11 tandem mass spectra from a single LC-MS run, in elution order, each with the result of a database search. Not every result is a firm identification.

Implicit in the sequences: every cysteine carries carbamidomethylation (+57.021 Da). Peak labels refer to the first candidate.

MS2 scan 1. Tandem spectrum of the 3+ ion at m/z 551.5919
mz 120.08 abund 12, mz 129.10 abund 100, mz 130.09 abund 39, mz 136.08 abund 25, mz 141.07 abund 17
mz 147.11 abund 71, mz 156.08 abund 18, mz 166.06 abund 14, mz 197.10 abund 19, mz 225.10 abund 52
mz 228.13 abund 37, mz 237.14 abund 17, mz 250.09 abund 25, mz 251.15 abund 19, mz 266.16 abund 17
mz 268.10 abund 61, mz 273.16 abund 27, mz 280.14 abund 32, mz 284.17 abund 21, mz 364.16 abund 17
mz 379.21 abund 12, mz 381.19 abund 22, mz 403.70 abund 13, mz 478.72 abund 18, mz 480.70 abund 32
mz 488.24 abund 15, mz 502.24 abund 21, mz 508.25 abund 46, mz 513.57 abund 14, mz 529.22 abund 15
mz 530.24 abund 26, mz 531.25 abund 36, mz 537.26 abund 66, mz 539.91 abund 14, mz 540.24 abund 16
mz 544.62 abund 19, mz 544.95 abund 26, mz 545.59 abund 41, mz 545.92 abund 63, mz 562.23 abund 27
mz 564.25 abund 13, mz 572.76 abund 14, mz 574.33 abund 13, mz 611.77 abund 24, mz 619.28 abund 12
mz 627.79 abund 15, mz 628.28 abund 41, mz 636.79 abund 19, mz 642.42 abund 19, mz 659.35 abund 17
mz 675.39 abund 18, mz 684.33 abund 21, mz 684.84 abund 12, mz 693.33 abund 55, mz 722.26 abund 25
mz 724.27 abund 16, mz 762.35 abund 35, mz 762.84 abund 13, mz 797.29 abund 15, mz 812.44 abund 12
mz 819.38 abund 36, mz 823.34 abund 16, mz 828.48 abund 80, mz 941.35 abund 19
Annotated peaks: 147.11 is y1 | 284.17 is y2 | 659.35 is y5 | 819.38 is y6 | 478.72 is y7^2 | 572.76 is y9^2 | 636.79 is y10^2 | 693.33 is y11^2 | 508.25 is y12^3 | 268.10 is b2 | 381.19 is b3 | 562.23 is b9^2 | 611.77 is b10^2 | 129.10 is y1-H2O | 130.09 is y1-NH3 | 266.16 is y2-H2O | 564.25 is y9-NH3^2 | 627.79 is y10-H2O^2 | 628.28 is y10-NH3^2 | 684.33 is y11-H2O^2 | 250.09 is b2-H2O | 545.59 is precursor-H2O^3 | 545.92 is precursor-NH3^3 | 379.21 is internal HIQ | 120.08 is imm(F)
Sequences that fit:
#1 [Carbamyl]-SHIQTSHCEVFHK (almost certain, 99%)
Intensity explained: 48%

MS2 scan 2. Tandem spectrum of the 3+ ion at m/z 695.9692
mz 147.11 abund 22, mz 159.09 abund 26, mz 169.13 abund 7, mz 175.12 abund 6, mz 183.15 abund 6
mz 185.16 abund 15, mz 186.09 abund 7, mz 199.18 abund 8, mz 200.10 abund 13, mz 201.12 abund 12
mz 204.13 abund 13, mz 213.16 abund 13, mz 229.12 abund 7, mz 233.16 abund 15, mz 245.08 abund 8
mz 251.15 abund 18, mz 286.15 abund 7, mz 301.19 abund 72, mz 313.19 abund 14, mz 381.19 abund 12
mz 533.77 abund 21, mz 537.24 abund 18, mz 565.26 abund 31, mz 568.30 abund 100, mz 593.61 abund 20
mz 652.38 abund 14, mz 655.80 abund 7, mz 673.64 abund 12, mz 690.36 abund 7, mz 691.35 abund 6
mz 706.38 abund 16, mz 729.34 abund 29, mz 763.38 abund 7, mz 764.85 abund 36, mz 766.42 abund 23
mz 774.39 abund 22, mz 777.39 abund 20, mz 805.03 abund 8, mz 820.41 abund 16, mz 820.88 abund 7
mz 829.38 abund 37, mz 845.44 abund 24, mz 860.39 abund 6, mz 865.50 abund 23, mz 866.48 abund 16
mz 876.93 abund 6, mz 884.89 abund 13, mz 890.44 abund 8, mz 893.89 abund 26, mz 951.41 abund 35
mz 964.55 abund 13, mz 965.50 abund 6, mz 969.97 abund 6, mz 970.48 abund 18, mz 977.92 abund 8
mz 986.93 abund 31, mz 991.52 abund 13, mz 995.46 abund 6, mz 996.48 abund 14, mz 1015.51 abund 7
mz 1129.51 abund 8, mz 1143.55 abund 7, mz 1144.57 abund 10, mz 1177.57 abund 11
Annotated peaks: 175.12 is y1 | 533.77 is y8^2 | 655.80 is y10^2 | 729.34 is y11^2 | 764.85 is y12^2 | 829.38 is y13^2 | 893.89 is y14^2 | 951.41 is y15^2 | 986.93 is y16^2 | 820.88 is y13-NH3^2 | 884.89 is y14-H2O^2 | 977.92 is y16-H2O^2
Sequences that fit:
#1 [Acetyl]-AADEEAFEDNSEEYIRR (almost certain, 99%)
Intensity explained: 24%

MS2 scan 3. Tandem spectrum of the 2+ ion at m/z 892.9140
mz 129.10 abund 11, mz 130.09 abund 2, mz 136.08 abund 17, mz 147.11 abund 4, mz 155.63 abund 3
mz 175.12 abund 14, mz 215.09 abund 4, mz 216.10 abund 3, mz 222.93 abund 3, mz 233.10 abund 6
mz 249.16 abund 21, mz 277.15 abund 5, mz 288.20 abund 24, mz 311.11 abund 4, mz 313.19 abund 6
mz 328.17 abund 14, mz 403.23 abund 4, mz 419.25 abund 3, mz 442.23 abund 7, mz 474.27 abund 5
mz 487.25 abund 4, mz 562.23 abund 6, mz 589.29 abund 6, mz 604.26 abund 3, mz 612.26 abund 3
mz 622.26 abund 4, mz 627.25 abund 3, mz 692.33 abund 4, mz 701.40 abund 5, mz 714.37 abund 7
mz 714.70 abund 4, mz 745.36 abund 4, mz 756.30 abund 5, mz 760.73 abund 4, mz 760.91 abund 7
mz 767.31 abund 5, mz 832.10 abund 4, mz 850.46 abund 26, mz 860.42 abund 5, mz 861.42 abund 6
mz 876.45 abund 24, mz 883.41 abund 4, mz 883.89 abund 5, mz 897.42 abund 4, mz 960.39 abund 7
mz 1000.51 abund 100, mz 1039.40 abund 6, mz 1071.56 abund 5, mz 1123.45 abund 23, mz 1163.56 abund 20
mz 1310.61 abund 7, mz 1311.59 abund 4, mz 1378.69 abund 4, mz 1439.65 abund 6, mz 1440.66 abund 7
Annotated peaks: 175.12 is y1 | 288.20 is y2 | 403.23 is y3 | 474.27 is y4 | 701.40 is y6 | 1000.51 is y9 | 1163.56 is y10 | 1310.61 is y11 | 1439.65 is y12 | 233.10 is b2 | 622.26 is b5 | 215.09 is b2-H2O | 328.17 is b3-H2O | 767.31 is b6-H2O | 883.89 is precursor-H2O^2 | 311.11 is internal M[Oxidation]Y | 136.08 is imm(Y) | 1440.66 is y12 iso1
Sequences that fit:
#1 MTIEM[Oxidation]YPSDQVADLR (almost certain, 99%)
Intensity explained: 50%

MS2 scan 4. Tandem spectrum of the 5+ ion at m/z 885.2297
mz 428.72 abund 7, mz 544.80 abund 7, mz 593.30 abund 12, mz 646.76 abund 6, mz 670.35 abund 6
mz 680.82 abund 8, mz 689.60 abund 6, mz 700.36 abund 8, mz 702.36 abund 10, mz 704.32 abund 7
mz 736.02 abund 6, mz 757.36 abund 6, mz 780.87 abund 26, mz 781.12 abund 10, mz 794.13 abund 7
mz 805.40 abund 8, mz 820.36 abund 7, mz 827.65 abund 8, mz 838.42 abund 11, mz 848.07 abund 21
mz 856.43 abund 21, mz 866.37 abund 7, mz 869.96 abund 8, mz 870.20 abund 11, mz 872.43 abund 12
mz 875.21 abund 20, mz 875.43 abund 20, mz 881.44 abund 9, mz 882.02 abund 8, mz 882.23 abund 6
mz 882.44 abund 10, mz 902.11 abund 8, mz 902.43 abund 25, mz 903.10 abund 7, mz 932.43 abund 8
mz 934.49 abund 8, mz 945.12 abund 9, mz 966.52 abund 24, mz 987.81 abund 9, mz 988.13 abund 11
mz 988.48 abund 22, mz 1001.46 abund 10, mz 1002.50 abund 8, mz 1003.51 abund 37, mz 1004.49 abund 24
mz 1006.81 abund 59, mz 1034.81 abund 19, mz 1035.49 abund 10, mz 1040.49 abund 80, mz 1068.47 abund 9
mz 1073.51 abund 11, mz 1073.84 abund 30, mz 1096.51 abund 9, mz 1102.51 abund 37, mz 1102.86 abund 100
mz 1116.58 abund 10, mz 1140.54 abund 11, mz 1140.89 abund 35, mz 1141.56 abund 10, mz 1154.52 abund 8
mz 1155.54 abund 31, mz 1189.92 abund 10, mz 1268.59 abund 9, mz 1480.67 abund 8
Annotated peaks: 1155.54 is y10 | 1480.67 is y13 | 848.07 is y23^3 | 902.43 is y24^3 | 945.12 is y25^3 | 988.13 is y26^3 | 1073.84 is y29^3 | 1102.86 is y30^3 | 1140.54 is y31^3 | 757.36 is b7 | 856.43 is b8 | 428.72 is b8^2 | 1003.51 is b9 | 1116.58 is b10 | 702.36 is b13^2 | 882.44 is y7-H2O | 1040.49 is y9-H2O | 1268.59 is y11-H2O | 838.42 is b8-H2O | 593.30 is b11-H2O^2 | 1004.49 is b19-NH3^2
Sequences that fit:
#1 FQHVGTSVFLSVTGEQYGSPIRGQ[Deamidated]HEVHGMPSANTHNTWK (less likely, 30%)
#2 FQHVGTSVFLSVTGEQ[Deamidated]YGSPIRGQHEVHGMPSANTHNTWK (less likely, 30%)
#3 FQHVGTSVFLSVTGEQYGSPIRGQHEVHGMPSANTHNTWK isolated at M+1 (less likely, 30%)

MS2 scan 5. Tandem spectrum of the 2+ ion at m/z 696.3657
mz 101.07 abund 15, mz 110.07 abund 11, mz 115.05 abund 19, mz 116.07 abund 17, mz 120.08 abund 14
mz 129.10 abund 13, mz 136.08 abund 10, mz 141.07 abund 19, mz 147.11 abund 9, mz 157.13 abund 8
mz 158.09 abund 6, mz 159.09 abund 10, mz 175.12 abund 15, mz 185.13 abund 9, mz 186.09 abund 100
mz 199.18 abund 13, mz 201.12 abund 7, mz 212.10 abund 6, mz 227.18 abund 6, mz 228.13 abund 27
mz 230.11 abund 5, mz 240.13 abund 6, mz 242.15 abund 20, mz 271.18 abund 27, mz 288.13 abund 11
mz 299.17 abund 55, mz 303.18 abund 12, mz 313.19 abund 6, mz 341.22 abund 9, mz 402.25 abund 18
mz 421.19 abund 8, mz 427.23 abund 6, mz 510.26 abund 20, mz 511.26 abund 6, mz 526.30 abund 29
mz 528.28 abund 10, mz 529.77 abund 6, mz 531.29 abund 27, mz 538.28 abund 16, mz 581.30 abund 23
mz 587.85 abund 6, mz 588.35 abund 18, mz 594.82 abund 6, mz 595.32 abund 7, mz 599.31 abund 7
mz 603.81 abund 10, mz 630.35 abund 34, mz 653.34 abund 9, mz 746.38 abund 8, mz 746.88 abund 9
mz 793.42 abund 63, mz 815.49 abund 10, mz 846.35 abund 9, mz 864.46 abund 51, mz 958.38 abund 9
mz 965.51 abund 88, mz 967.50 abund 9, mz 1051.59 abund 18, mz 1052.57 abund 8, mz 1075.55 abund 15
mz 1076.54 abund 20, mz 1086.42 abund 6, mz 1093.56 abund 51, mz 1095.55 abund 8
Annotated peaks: 175.12 is y1 | 303.18 is y2 | 402.25 is y3 | 531.29 is y4 | 630.35 is y5 | 793.42 is y6 | 864.46 is y7 | 965.51 is y8 | 1093.56 is y9 | 115.05 is b1 | 186.09 is b2 | 299.17 is b3 | 427.23 is b4 | 528.28 is b5 | 599.31 is b6 | 1075.55 is y9-H2O | 1076.54 is y9-NH3 | 538.28 is y9-H2O^2 | 594.82 is y10-H2O^2 | 510.26 is b5-H2O | 581.30 is b6-H2O | 158.09 is a2 | 271.18 is a3 | 157.13 is internal AL-CO | 185.13 is internal AL | 212.10 is internal QT-H2O | 228.13 is internal VQ | 230.11 is internal QT | 242.15 is internal LQ | 313.19 is internal ALQ | 101.07 is imm(Q) | 136.08 is imm(Y) | 595.32 is y10-H2O^2 iso1
Sequences that fit:
#1 [Carbamyl]-AALQTAYVEVQR (almost certain, 99%)
Intensity explained: 71%

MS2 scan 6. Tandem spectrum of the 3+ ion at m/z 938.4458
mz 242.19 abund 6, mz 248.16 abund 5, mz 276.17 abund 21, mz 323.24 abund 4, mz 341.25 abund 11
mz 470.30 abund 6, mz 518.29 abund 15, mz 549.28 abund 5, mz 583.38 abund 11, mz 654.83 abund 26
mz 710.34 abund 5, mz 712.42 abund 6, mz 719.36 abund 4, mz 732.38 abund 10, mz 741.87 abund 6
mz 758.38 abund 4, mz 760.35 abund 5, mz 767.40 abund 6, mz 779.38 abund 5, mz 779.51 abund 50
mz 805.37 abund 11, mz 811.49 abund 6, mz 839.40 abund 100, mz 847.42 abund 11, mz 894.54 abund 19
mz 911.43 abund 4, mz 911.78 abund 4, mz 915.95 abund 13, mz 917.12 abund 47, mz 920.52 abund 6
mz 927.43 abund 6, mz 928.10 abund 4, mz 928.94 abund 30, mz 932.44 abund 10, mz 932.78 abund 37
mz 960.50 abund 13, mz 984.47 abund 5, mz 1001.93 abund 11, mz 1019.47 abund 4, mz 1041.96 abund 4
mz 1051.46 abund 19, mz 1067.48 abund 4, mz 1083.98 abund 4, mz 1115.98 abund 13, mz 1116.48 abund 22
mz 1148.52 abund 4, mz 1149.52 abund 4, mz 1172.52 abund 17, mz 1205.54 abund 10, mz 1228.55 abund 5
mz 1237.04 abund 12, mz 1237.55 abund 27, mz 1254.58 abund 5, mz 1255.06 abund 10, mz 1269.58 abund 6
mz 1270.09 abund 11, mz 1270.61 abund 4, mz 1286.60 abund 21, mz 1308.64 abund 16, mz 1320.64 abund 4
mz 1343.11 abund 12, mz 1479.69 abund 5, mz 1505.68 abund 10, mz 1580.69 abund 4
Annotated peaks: 276.17 is y2 | 518.29 is y4 | 732.38 is y6 | 847.42 is y7 | 960.50 is y8 | 549.28 is y9^2 | 1308.64 is y11 | 654.83 is y11^2 | 719.36 is y12^2 | 1001.93 is y16^2 | 1051.46 is y17^2 | 1115.98 is y18^2 | 1172.52 is y19^2 | 1237.04 is y20^2 | 1286.60 is y21^2 | 1343.11 is y22^2 | 242.19 is b2 | 341.25 is b3 | 470.30 is b4 | 583.38 is b5 | 712.42 is b6 | 811.49 is b7 | 1505.68 is b12 | 927.43 is b15^2 | 1148.52 is b19^2 | 1269.58 is b21^2 | 710.34 is y12-H2O^2 | 1019.47 is y17-CH4SO^2 | 1083.98 is y18-CH4SO^2 | 1228.55 is y20-NH3^2 | 1254.58 is y21-CH4SO^2 | 323.24 is b3-H2O | 917.12 is precursor-CH4SO^3 | 932.44 is precursor-H2O^3 | 932.78 is precursor-NH3^3 | 1116.48 is y18^2 iso1 | 1237.55 is y20^2 iso1 | 1270.09 is b21^2 iso1
Sequences that fit:
#1 KLVELEVECM[Oxidation]EEPNHLDVDLETR (almost certain, 99%)
Intensity explained: 60%

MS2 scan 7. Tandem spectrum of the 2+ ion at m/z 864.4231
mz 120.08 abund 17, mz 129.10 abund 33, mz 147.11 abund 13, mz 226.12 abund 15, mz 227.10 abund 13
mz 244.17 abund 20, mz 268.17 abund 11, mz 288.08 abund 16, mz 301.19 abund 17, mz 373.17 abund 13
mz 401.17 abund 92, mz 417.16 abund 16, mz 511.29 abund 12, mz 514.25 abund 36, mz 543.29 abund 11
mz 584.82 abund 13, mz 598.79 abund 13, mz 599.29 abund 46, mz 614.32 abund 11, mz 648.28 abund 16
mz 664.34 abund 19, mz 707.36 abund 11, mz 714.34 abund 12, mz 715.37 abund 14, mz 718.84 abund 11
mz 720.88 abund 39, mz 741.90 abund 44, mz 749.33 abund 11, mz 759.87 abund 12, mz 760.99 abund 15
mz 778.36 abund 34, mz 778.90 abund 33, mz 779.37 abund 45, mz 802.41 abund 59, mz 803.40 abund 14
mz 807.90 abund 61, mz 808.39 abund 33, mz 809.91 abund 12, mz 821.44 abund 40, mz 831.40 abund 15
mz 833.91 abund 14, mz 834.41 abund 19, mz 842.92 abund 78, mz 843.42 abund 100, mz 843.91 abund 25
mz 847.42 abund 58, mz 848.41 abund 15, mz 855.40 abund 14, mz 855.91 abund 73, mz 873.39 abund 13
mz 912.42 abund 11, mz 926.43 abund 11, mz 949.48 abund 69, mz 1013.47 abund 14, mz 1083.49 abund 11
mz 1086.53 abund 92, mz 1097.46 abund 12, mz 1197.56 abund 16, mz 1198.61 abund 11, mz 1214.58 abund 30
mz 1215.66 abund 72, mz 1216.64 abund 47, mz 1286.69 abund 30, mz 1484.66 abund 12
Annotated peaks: 147.11 is y1 | 244.17 is y2 | 301.19 is y3 | 543.29 is y5 | 614.32 is y6 | 715.37 is y7 | 802.41 is y8 | 949.48 is y9 | 1086.53 is y10 | 1214.58 is y11 | 664.34 is y12^2 | 720.88 is y13^2 | 288.08 is b2 | 401.17 is b3 | 514.25 is b4 | 779.37 is b6 | 926.43 is b7 | 1013.47 is b8 | 714.34 is b12^2 | 1484.66 is b13 | 129.10 is y1-H2O | 1197.56 is y11-NH3 | 598.79 is y11-H2O^2 | 599.29 is y11-NH3^2 | 373.17 is a3 | 855.40 is precursor-H2O^2 | 855.91 is precursor-NH3^2 | 120.08 is imm(F)
Sequences that fit:
#1 [Carbamyl]-EDLLQHFSTANQGPK (almost certain, 99%)
Intensity explained: 47%

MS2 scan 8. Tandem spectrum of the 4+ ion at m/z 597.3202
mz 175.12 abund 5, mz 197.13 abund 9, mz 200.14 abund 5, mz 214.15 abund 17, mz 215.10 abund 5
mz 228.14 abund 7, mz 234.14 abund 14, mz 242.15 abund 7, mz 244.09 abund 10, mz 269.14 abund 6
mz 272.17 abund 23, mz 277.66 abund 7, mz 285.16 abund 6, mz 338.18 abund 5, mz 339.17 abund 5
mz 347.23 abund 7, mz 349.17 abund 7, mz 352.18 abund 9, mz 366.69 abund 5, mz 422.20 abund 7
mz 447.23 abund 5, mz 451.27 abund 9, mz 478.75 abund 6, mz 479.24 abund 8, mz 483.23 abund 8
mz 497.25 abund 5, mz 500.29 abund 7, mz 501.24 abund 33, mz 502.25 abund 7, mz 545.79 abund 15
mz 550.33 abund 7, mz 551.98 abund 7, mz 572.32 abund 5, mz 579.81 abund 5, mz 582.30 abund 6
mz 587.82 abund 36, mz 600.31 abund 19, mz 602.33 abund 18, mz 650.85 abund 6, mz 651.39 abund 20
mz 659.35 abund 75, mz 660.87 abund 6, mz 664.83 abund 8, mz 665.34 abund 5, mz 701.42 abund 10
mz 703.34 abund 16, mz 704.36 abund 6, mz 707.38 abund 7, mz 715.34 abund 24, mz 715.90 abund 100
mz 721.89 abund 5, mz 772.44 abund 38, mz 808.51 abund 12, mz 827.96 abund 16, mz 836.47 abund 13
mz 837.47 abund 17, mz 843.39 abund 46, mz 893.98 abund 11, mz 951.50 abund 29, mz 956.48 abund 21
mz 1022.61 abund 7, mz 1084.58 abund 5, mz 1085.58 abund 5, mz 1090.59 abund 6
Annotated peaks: 234.14 is y2 | 347.23 is y3 | 1090.59 is y9 | 545.79 is y9^2 | 602.33 is y10^2 | 659.35 is y11^2 | 715.90 is y12^2 | 772.44 is y13^2 | 836.47 is y14^2 | 893.98 is y15^2 | 501.24 is b4 | 600.31 is b5 | 715.34 is b6 | 843.39 is b7 | 422.20 is b7^2 | 956.48 is b8 | 478.75 is b8^2 | 707.38 is y12-NH3^2 | 827.96 is y14-NH3^2 | 483.23 is b4-H2O | 582.30 is b5-H2O | 349.17 is b6-H2O^2 | 200.14 is internal QV-CO | 214.15 is internal QL-CO | 215.10 is internal VD | 228.14 is internal QV | 242.15 is internal QL | 244.09 is internal DQ
Sequences that fit:
#1 ERSQVDQLLNISLREEELSK (almost certain, 99%)
Intensity explained: 62%

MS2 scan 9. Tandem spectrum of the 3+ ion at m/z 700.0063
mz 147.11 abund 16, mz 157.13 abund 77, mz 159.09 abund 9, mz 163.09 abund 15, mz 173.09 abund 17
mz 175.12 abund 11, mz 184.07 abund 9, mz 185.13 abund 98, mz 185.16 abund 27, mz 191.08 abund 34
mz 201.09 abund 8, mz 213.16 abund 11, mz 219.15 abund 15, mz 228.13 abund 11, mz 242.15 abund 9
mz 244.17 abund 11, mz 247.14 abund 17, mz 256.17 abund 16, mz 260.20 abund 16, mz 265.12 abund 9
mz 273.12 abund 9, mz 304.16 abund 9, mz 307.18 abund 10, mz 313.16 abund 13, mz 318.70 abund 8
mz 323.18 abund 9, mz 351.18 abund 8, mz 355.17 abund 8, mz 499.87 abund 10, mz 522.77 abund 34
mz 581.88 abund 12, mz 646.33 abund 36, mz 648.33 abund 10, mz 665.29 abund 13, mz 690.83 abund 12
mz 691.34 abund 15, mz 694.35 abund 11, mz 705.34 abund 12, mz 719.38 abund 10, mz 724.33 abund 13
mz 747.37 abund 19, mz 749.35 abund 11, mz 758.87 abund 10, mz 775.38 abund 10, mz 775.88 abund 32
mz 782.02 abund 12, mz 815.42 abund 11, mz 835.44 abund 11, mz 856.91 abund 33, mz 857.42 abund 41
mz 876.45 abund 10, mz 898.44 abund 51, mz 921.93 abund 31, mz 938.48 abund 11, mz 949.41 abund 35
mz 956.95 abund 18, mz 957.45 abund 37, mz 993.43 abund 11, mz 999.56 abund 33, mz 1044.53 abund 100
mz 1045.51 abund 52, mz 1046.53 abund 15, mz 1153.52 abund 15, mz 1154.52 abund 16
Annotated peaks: 147.11 is y1 | 260.20 is y2 | 1044.53 is y8 | 522.77 is y8^2 | 694.35 is y11^2 | 775.88 is y12^2 | 857.42 is y13^2 | 921.93 is y14^2 | 957.45 is y15^2 | 185.13 is b2 | 256.17 is b3 | 157.13 is a2 | 159.09 is imm(W)
Sequences that fit:
#1 IAAEYYDN[Deamidated]LPHYNSWIK (about even, 50%)
#2 IAAEYYDNLPHYN[Deamidated]SWIK (less likely, 30%)
#3 IAAEYYDNLPHYNSWIK isolated at M+1 (less likely, 15%)

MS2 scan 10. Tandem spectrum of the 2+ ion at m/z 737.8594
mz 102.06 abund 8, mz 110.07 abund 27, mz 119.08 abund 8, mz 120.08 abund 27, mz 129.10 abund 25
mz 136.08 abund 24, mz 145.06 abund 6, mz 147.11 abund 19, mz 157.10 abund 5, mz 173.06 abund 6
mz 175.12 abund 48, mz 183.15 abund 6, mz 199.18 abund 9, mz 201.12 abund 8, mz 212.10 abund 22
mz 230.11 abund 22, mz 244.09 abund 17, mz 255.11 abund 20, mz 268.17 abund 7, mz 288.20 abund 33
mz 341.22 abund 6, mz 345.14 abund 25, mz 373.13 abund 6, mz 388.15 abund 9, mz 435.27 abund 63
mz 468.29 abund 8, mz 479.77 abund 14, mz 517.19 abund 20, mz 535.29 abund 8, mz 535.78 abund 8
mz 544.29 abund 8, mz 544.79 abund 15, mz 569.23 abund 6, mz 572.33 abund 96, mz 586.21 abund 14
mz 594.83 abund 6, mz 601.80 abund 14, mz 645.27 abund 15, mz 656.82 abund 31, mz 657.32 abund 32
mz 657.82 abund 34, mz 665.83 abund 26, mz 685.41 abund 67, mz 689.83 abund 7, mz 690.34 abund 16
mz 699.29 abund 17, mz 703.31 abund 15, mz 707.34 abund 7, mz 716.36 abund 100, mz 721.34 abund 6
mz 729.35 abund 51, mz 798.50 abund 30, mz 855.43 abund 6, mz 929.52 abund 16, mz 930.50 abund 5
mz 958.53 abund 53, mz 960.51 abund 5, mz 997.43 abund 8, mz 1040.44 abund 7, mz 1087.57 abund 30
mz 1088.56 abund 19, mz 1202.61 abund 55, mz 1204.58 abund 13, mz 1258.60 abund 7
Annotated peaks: 175.12 is y1 | 288.20 is y2 | 435.27 is y3 | 572.33 is y4 | 685.41 is y5 | 798.50 is y6 | 958.53 is y7 | 479.77 is y7^2 | 1087.57 is y8 | 544.29 is y8^2 | 1202.61 is y9 | 601.80 is y9^2 | 665.83 is y10^2 | 145.06 is b1 | 388.15 is b3 | 517.19 is b4 | 1040.44 is b8 | 535.29 is y8-H2O^2 | 656.82 is y10-H2O^2 | 657.32 is y10-NH3^2 | 255.11 is b2-H2O | 729.35 is precursor-NH3^2 | 244.09 is internal QD | 373.13 is internal QDE | 102.06 is imm(E) | 110.07 is imm(H) | 120.08 is imm(F) | 657.82 is y10-NH3^2 iso1
Sequences that fit:
#1 [Carbamyl]-TQDECILHFLR (almost certain, 99%)
Intensity explained: 62%

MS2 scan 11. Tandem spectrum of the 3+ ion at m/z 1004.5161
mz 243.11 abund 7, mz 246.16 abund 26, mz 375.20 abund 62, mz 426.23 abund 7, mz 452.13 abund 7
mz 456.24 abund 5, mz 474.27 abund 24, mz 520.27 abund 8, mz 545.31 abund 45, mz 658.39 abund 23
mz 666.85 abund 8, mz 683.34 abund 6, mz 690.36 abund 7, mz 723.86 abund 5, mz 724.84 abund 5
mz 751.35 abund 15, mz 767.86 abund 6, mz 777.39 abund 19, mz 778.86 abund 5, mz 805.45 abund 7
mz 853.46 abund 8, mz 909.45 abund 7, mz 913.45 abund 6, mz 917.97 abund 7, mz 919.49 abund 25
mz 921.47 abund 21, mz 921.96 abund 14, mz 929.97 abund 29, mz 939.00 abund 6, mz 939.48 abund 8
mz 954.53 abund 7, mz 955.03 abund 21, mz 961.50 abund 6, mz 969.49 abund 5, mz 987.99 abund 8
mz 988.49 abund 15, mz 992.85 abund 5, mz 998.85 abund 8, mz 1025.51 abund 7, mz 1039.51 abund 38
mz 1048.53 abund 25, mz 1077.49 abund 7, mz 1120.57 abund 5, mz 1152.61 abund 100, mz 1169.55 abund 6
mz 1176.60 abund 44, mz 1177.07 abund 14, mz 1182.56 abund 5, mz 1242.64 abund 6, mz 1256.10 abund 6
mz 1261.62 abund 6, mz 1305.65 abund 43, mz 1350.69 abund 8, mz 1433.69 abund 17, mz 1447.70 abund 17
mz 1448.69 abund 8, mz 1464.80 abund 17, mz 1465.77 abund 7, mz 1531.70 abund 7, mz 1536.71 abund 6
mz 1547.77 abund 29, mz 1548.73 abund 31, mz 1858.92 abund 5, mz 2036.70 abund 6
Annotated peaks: 246.16 is y2 | 375.20 is y3 | 474.27 is y4 | 545.31 is y5 | 658.39 is y6 | 805.45 is y7 | 919.49 is y8 | 1048.53 is y9 | 1176.60 is y10 | 1305.65 is y11 | 1433.69 is y12 | 1547.77 is y13 | 1858.92 is y16 | 929.97 is y16^2 | 1039.51 is b9 | 520.27 is b9^2 | 1152.61 is b10 | 1350.69 is b12 | 853.46 is b15^2 | 917.97 is b16^2 | 1177.07 is b20^2 | 921.47 is y16-NH3^2 | 666.85 is b12-H2O^2 | 909.45 is b16-NH3^2 | 243.11 is internal NQ | 426.23 is internal PTLN | 683.34 is internal PTLNQE
Sequences that fit:
#1 APLHNLTYELPTLNQEQENFLAVEAR isolated at M+1 (highly likely, 90%)
Intensity explained: 66%

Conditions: Biological source: Homo sapiens. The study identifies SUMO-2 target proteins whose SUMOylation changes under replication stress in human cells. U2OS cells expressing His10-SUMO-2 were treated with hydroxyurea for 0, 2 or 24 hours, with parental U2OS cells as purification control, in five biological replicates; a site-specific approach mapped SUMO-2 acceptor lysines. Recorded for this sample: strain: U2OS; treatment: hydroxyurea; time: 24 h; extract: His10-SUMO-2 conjugate purification (denaturing). Enzyme: trypsin. Fragmentation technique: HCD.